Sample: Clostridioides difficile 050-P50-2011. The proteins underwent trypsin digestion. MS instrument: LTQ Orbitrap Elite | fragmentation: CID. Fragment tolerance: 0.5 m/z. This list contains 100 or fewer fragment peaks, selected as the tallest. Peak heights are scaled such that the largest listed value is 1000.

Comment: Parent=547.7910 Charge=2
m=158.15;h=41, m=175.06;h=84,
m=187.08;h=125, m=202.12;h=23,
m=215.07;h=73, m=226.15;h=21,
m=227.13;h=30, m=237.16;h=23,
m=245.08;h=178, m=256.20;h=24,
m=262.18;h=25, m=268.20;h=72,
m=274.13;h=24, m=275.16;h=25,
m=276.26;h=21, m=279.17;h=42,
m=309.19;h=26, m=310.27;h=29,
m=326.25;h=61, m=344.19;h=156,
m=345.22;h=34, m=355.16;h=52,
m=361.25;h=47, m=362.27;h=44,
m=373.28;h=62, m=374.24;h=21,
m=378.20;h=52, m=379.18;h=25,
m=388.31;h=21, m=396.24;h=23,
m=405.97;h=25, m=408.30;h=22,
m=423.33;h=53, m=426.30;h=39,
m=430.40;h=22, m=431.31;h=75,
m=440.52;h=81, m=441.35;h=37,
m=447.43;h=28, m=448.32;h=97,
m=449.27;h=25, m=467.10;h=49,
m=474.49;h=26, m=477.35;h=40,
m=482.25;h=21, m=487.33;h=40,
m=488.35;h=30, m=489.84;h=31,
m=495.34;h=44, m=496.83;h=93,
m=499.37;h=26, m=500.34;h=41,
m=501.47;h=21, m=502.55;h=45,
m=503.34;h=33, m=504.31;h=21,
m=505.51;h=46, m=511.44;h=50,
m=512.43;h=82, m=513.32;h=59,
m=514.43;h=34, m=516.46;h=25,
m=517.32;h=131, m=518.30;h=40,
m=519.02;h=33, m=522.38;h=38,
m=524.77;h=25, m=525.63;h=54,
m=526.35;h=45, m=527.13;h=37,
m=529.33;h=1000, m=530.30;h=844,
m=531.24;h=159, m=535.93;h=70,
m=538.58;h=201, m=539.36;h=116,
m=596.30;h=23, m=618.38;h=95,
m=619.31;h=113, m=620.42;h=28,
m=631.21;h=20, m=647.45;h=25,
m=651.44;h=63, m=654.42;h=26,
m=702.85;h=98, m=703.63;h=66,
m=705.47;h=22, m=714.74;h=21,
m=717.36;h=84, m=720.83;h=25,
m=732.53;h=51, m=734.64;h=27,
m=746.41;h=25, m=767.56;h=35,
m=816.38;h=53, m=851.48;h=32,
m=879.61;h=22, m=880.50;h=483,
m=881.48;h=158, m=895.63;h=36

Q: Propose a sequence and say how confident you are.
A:
1) TIYVGIGDEK (confidence 95%)

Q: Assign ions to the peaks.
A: 448.32 = y4 | 618.38 = y6 | 717.36 = y7 | 880.50 = y8 | 378.20 = b3 | 477.35 = b4 | 647.45 = b6 | 187.08 = a2 | 881.48 = y8 iso1

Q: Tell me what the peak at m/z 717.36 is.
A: The peak at m/z 717.36 is assigned to y7, which represents the last 7 residues (VGIGDEK), charge 1+.

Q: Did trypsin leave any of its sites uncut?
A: Missed sites: 0.

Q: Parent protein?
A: Cell wall-binding protein Cwp2 (KRQ00_002466, A0A9P3YSI6), residues 180 to 189; number of other genes with the same peptide: 1.